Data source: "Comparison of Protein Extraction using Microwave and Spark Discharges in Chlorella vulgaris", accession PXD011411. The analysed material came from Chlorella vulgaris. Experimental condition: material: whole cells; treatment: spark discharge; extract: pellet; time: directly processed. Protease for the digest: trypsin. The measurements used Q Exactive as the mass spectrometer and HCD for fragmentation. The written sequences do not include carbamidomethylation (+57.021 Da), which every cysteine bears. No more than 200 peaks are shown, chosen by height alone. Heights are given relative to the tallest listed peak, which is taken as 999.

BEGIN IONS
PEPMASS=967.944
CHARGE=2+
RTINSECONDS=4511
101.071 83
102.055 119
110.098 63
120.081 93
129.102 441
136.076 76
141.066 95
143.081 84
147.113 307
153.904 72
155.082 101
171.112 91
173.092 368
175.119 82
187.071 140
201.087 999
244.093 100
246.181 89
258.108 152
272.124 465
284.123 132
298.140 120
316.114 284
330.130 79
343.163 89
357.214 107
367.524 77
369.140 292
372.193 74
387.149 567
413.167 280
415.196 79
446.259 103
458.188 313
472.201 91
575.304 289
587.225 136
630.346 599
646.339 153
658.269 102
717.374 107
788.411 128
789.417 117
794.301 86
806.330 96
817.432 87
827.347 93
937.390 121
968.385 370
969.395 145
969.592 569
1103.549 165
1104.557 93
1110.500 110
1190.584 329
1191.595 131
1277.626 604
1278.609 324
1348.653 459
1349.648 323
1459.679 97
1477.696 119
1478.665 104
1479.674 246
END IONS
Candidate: AEADAEASSSDIAAAEAEVK, 99%
PTMs: none
Source protein: Uncharacterized protein (D9Q98_001502, A0A9D4U0J6)
Residues: 648-667
Observed mass: 1933.873 Da
Residues whose order the peaks leave open: A1-E2, S10-I12, A17-E18
Fragment annotation:
imm(E)	102.055
y1-18	129.102
int AA	143.081
y1	147.113
a2	173.092
int AD	187.071
b2	201.087
y2	246.181
int ADA	258.108
b3	272.124
int EAD	316.114
int EAE	330.130
int AAAE	343.163
y3-18	357.214
b4-18	369.140
b4	387.149
y4	446.259
b5	458.188
y5	575.304
b6	587.225
y6	646.339
b7	658.269
y7	717.374
y8	788.411
y8 isotope	789.417
y11	1103.549
y11 isotope	1104.557
y12	1190.584
y12 isotope	1191.595
y13	1277.626
y14	1348.653
y14 isotope	1349.648
y15-18	1459.679
y15	1477.696